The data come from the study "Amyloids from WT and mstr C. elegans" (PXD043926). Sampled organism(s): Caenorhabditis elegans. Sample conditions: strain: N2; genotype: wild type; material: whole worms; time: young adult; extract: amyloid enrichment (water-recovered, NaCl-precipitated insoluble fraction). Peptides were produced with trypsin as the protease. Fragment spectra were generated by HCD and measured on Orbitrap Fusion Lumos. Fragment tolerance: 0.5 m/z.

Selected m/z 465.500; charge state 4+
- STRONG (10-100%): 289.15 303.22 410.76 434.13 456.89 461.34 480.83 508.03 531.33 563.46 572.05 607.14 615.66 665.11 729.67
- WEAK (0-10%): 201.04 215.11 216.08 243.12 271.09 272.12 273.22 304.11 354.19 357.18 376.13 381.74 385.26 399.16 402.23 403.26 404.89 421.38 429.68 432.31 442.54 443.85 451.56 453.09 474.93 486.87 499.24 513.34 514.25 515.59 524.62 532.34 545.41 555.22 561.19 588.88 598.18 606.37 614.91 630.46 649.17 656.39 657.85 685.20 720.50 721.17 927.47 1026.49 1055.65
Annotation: 303.22 -> y_2 +KR | 432.31 -> y_3 +E | 545.41 -> y_4 +I | 451.56 -> y_7(2+) +RAE | 508.03 -> y_8(2+) +I | 572.05 -> y_9(2+) +Q | 615.66 -> y_10(2+) +S | 410.76 -> y_10(3+) | 665.11 -> y_11(2+) +V | 729.67 -> y_12(2+) +E | 289.15 -> b_2 +C[+57.0215]Q | 402.23 -> b_3 +I | 531.33 -> b_4 +E | 630.46 -> b_5 +V | 657.85 -> b_11(2+) | 271.09 -> b_2-H2O | 272.12 -> b_2-NH3 | 385.26 -> b_3-NH3 | 513.34 -> b_4-H2O | 514.25 -> b_4-NH3 | 461.34 -> precursor-H2O(4+) | 403.26 -> b_3 isotope | 532.34 -> b_4 isotope
Proposed peptide: C[+57.0215]QIEVSQIRAEIEKR, very high
Modified residues: carbamidomethylation on C1 | Matched intensity: 67% | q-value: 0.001 | Protein: Myosin-2 (myo-2, P12845) | Residues: 1577-1591 | Taxon: Caenorhabditis elegans